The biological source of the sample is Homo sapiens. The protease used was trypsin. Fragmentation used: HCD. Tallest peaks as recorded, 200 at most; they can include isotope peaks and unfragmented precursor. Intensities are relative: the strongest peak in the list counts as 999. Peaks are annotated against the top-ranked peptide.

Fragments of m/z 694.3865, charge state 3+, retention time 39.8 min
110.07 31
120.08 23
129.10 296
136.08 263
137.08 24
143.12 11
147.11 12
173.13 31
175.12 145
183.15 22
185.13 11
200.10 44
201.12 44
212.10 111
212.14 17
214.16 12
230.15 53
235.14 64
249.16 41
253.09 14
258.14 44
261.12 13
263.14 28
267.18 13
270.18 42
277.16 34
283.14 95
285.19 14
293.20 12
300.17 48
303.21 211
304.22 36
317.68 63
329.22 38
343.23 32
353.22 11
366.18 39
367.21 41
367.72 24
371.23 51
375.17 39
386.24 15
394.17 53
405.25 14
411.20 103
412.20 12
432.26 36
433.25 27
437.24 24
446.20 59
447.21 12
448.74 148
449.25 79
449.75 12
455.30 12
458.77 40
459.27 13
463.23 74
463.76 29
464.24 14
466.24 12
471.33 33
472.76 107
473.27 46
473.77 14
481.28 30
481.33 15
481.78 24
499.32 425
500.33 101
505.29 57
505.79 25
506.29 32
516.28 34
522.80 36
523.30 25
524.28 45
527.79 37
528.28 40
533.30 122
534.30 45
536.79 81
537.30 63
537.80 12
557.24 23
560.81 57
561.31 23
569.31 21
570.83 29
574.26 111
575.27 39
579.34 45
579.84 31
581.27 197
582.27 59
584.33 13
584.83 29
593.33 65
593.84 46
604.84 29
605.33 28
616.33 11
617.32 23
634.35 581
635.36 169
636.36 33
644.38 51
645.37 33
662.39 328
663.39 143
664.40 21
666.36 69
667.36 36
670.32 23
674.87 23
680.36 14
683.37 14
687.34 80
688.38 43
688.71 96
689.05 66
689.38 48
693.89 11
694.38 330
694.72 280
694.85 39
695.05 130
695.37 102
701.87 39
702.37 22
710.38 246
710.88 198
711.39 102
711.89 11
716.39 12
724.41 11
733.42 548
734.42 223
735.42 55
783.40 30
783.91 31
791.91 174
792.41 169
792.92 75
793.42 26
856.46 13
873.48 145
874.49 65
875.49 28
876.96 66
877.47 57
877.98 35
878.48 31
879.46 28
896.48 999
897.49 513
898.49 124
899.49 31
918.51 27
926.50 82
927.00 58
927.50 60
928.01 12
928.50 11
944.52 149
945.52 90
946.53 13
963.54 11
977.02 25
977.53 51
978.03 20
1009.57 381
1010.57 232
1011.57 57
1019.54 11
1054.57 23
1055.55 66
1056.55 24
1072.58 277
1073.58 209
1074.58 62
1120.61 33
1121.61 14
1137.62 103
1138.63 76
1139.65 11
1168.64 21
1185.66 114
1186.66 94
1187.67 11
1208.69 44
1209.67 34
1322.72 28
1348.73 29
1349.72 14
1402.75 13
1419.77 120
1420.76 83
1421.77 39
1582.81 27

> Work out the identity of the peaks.
175.12: y1+; 303.21: y2+; 432.26: y3+; 533.30: y4+; 634.35: y5+; 317.68: y5++; 733.42: y6+; 367.21: y6++; 896.48: y7+; 448.74: y7++; 1009.57: y8+; 505.29: y8++; 1137.62: y9+; 569.31: y9++; 604.84: y10++; 710.38: y12++; 1582.81: y13+; 791.91: y13++; 876.96: y15++; 926.50: y16++; 977.02: y17++; 230.15: b2+; 329.22: b3+; 386.24: b4+; 499.32: b5+; 662.39: b6+; 873.48: b8+; 437.24: b8++; 944.52: b9+; 472.76: b9++; 1072.58: b10+; 536.79: b10++; 1185.66: b11+; 593.33: b11++; 1348.73: b12+; 674.87: b12++; 724.41: b13++; 617.32: y5-NH3+; 716.39: y6-NH3+; 879.46: y7-NH3+; 1120.61: y9-NH3+; 701.87: y12-NH3++; 783.40: y13-NH3++; 212.14: b2-H2O+; 644.38: b6-H2O+; 856.46: b8-NH3+; 463.76: b9-H2O++; 1054.57: b10-H2O+; 1055.55: b10-NH3+; 527.79: b10-H2O++; 528.28: b10-NH3++; 1168.64: b11-NH3+; 584.33: b11-H2O++; 666.36: b12-NH3++; 471.33: a5+; 688.38: precursor-H2O+++; 688.71: precursor-NH3+++; 173.13: int(TV-CO); 200.10: int(AQ); 201.12: int(TV); 212.10: int(PN); 235.14: int(YV-CO); 249.16: int(IY-CO); 258.14: int(EK); 261.12: int(YP); 263.14: int(YV); 270.18: int(VGI); 277.16: int(IY); 283.14: int(PNA); 371.23: int(TVGI); 375.17: int(YPN); 411.20: int(PNAQ); 433.25: int(VGIY); 446.20: int(YPNA); 524.28: int(PNAQI); 687.34: int(PNAQIY); 136.08: Y immonium; 137.08: Y immonium isotope; 304.22: y2+ isotope; 367.72: y6++ isotope; 412.20: int(PNAQ) isotope; 447.21: int(YPNA) isotope; 449.25: y7++ isotope; 449.75: y7++ 2nd isotope; 473.27: b9++ isotope; 473.77: b9++ 2nd isotope; 500.33: b5+ isotope; 505.79: y8++ isotope; 506.29: y8++ 2nd isotope; 534.30: y4+ isotope; 537.30: b10++ isotope; 537.80: b10++ 2nd isotope; 635.36: y5+ isotope; 636.36: y5+ 2nd isotope; 663.39: b6+ isotope; 664.40: b6+ 2nd isotope; 689.05: precursor-NH3+++ isotope; 689.38: precursor-NH3+++ 2nd isotope; 702.37: y12-NH3++ isotope; 710.88: y12++ isotope; 711.39: y12++ 2nd isotope; 711.89: y12++ 3rd isotope; 734.42: y6+ isotope; 735.42: y6+ 2nd isotope; 783.91: y13-NH3++ isotope; 792.41: y13++ isotope; 792.92: y13++ 2nd isotope; 793.42: y13++ 3rd isotope; 874.49: b8+ isotope; 875.49: b8+ 2nd isotope; 897.49: y7+ isotope; 898.49: y7+ 2nd isotope; 899.49: y7+ 3rd isotope; 927.00: y16++ isotope; 927.50: y16++ 2nd isotope; 928.01: y16++ 3rd isotope; 945.52: b9+ isotope; 946.53: b9+ 2nd isotope; 977.53: y17++ isotope; 978.03: y17++ 2nd isotope; 1010.57: y8+ isotope; 1011.57: y8+ 2nd isotope; 1056.55: b10-NH3+ isotope; 1073.58: b10+ isotope; 1074.58: b10+ 2nd isotope; 1121.61: y9-NH3+ isotope; 1138.63: y9+ isotope; 1186.66: b11+ isotope; 1187.67: b11+ 2nd isotope; 1349.72: b12+ isotope

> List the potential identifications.
KTVGIYPNAQIYVTTEKR
Confidence: 99%